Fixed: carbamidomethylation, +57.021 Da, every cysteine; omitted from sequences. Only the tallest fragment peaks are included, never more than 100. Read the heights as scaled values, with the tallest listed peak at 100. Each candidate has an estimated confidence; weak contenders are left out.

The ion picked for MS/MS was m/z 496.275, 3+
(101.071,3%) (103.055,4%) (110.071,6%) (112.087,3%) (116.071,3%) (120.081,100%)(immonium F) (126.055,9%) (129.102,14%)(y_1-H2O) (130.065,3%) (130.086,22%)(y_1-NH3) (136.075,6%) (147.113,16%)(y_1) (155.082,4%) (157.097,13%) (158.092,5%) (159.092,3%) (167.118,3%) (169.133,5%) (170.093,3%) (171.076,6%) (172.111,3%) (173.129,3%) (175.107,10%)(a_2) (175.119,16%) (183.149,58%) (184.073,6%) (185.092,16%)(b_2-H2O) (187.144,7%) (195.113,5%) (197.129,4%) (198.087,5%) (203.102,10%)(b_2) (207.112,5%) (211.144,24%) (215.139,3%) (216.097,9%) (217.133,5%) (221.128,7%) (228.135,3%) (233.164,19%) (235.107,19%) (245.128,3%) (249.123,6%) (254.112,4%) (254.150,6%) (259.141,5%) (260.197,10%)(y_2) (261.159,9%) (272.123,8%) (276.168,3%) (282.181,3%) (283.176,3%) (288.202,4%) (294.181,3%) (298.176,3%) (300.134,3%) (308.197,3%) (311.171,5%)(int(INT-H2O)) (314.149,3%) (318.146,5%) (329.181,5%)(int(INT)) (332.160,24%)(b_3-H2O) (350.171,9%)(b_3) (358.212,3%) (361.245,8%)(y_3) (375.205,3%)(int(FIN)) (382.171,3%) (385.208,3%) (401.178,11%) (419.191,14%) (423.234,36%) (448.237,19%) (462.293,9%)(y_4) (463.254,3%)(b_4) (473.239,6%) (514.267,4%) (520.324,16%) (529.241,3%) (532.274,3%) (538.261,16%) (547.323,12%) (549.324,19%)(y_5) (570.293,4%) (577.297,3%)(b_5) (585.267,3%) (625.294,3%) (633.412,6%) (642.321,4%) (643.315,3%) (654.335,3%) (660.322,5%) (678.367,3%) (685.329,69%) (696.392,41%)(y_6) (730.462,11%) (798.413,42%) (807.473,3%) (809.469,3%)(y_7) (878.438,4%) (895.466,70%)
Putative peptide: TTFINTLFSTTIK
How sure: 99%
Mods: none
Elemental formula: C69H111N15O21
Matched intensity: 31%
From protein: Cell division control protein 12 (NCU03795, Q1K7H5)
Position in protein: 45-57

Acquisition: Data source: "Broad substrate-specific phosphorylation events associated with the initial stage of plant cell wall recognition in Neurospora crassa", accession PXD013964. The sample is from Neurospora crassa. The digest was prepared with trypsin. Instrument for these spectra: Q Exactive.